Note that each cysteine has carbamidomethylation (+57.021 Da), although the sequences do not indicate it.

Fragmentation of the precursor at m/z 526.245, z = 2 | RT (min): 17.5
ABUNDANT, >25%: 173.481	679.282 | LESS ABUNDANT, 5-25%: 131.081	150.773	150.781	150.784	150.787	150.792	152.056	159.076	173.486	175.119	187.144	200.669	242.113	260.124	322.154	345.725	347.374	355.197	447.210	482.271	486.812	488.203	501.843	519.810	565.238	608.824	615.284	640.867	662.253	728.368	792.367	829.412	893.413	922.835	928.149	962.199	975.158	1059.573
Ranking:
1. SATLNQDM[Oxidation]R (confidence 99%)
Molecular formula: C40H70N14O17S
Theoretical neutral mass: 1050.4764 Da
Bond coverage: 6 of 8
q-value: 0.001
Specificity: one end was not made by the enzyme
Matched peaks: [(175.12, "y_1"), (322.15, "y_2"), (565.24, "y_4"), (679.28, "y_5"), (792.37, "y_6"), (893.41, "y_7"), (447.21, "y_7++"), (159.08, "b_2"), (260.12, "b_3"), (615.28, "y_5-CH4SO"), (662.25, "y_5-NH3"), (728.37, "y_6-CH4SO"), (829.41, "y_7-CH4SO"), (242.11, "b_3-H2O"), (355.20, "b_4-H2O"), (131.08, "a_2")]

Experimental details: This sample is of Chlamydomonas reinhardtii origin. Sample conditions: material: soluble secretome of mating gametes; extract: SDS-PAGE gel slice, tryptic digest. The proteins had been digested by trypsin. Fragmentation by HCD; spectra measured on Orbitrap Fusion.